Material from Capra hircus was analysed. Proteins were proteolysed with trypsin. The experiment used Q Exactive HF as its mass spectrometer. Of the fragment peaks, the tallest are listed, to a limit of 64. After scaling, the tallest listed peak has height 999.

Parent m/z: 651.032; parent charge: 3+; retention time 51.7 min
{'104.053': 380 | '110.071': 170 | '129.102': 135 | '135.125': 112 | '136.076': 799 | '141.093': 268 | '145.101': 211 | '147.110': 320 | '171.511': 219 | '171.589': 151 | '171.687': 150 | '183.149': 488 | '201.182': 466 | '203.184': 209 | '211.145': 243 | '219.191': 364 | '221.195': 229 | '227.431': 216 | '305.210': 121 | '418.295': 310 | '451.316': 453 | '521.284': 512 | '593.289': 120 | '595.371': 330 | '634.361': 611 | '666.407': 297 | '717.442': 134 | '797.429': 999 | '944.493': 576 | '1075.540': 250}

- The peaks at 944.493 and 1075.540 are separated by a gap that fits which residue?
  A residue mass of 131.040, that of methionine (M), matches the observed gap of 131.047.

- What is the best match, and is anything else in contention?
  (itraq8)-TDLYFMPLAGSK(itraq8)
Match probability: 99%
Next best: none found

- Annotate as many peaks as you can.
  imm. M = 104.05, imm. Y = 136.08, whole tag = 305.21, y1 = 451.32, b2 = 521.28, y3 = 595.37, b3 = 634.36, y4 = 666.41, b4 = 797.43, b5 = 944.49, b6 = 1075.54